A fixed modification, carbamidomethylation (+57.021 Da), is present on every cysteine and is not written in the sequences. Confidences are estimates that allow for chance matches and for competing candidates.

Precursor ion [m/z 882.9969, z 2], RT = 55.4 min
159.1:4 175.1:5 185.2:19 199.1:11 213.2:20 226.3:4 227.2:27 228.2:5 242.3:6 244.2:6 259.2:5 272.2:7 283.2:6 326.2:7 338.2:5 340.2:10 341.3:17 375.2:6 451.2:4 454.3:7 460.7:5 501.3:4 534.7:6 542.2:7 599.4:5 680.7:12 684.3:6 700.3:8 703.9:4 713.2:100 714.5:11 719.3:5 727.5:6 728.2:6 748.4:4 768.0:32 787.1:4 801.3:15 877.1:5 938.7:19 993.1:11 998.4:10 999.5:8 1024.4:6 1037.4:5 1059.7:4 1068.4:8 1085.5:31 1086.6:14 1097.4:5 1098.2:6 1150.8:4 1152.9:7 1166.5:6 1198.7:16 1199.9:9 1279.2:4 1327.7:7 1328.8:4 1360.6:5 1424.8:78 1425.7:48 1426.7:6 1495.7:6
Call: VLQPELSDGIPQLSLR - secure, 99%
Molecular formula: C78H133N21O25; Monoisotopic mass: 1763.9781 Da; Error: +0.6 ppm; Share of listed intensity explained: 58%; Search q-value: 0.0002
Ions assigned:
175.1 y1
185.2 a2
213.2 b2
341.3 b3
375.2 y3
599.4 y5-NH3
713.2 y13++ or y6
768.0 y14-H2O++
998.4 y9
999.5 y9 iso1
1068.4 y10-NH3
1085.5 y10
1086.6 y10 iso1
1198.7 y11
1199.9 y11 iso1
1327.7 y12
1328.8 y12 iso1
1424.8 y13
1425.7 y13 iso1

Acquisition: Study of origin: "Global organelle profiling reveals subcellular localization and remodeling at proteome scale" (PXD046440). Species in the dataset: Homo sapiens and Human coronavirus OC43. The study maps the subcellular location of human proteins by immuno-capture of organelles and subcellular structures from HEK293 cells carrying CRISPR-introduced endogenous tags, followed by mass spectrometry. It also profiles how protein localization changes after infection with coronavirus OC43. A centrifugation-based nuclear/organelle/cytosol fractionation complements the immunoprecipitations. Recorded for this sample: strain: HEK293; material: cells. Enzyme used for proteolysis: trypsin. The spectra come from Orbitrap Fusion Lumos, and fragmentation was by HCD. Fragments were measured at unit resolution, so match them within 0.5 m/z.